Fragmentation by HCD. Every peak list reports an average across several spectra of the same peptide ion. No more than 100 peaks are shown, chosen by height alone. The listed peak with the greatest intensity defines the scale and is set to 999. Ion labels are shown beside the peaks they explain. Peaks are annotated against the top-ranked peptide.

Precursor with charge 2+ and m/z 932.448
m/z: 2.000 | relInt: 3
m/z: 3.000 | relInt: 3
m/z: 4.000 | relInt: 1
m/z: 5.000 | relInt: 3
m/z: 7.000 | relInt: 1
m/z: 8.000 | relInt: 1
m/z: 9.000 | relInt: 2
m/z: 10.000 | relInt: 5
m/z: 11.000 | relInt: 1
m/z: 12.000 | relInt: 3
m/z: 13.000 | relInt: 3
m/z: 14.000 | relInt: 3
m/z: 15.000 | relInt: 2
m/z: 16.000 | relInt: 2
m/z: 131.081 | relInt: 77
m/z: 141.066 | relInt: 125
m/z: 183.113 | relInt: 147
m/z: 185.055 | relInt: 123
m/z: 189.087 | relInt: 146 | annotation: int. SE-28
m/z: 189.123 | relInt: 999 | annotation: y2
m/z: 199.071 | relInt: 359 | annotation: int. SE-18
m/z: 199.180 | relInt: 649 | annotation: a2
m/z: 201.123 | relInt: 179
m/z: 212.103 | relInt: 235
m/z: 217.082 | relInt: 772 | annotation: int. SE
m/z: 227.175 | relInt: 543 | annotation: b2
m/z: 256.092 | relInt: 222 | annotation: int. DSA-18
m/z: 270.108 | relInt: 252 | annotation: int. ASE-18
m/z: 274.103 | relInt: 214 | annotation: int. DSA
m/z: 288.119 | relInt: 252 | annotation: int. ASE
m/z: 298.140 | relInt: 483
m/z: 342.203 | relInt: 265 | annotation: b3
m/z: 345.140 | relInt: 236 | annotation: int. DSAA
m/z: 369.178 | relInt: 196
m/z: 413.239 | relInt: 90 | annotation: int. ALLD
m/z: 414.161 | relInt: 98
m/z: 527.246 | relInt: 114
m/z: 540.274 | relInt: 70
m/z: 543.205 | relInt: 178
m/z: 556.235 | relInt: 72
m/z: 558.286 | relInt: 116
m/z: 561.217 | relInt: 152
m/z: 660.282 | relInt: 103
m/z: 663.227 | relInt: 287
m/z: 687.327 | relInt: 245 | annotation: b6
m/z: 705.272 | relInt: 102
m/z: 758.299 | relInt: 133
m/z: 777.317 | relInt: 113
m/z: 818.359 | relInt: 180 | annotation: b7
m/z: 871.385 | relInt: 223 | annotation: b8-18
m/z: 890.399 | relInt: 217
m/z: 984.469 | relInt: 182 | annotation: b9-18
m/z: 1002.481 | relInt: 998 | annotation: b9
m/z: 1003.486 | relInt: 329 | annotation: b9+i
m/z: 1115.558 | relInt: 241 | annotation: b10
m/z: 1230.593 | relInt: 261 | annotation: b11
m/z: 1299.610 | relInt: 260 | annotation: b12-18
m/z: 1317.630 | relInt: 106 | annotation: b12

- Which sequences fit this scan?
  LLN(+0.98)SEEMALLDSAASEVA (firm, 99%)

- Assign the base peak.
  m/z 189.123: y2, the last 2 residues (VA), charge 1+.

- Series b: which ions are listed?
  b2, b3, b6, b7, b9, b10, b11 and b12.